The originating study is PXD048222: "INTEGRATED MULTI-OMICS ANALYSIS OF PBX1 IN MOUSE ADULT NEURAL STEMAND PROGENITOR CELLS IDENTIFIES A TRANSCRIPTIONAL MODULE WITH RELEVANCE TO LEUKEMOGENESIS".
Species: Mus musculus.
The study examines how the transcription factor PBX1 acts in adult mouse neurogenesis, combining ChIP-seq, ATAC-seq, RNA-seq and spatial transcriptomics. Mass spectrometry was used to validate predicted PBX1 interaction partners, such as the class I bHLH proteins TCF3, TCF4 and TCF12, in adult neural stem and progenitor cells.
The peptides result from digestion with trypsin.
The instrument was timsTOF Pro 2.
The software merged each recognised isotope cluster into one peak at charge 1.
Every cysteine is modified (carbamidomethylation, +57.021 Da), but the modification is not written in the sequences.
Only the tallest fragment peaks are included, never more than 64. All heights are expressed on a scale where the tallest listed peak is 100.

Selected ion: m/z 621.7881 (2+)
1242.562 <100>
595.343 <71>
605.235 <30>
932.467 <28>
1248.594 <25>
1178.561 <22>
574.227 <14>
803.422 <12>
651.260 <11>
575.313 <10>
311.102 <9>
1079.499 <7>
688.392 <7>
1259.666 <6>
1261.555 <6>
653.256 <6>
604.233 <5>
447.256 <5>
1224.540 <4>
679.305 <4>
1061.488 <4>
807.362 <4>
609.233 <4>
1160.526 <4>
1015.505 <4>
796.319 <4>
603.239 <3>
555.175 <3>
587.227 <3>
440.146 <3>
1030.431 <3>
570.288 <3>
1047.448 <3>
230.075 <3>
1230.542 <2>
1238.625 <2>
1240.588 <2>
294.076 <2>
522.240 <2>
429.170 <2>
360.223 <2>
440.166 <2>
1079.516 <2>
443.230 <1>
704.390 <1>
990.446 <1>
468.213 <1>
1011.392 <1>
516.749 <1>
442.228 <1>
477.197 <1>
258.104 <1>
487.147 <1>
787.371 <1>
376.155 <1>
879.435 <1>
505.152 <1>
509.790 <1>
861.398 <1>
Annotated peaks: [(311.10, "b2"), (360.22, "y3"), (440.15, "b3"), (447.26, "y4"), (555.18, "b4"), (575.31, "y5"), (688.39, "y6"), (796.32, "b6"), (803.42, "y7"), (932.47, "y8"), (1015.51, "y9-CH4SO"), (1061.49, "y9-H2O"), (1079.50, "y9"), (1242.56, "p")]
Possible identities:
  YM[Oxidation]EDIQSNVK: 0.99
Modifications: oxidation on M2 | Calculated monoisotopic mass: 1241.5598 Da | Share of listed intensity explained: 42% | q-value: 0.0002 | Organism: Mus musculus | Precursor neutral mass: 1241.562 Da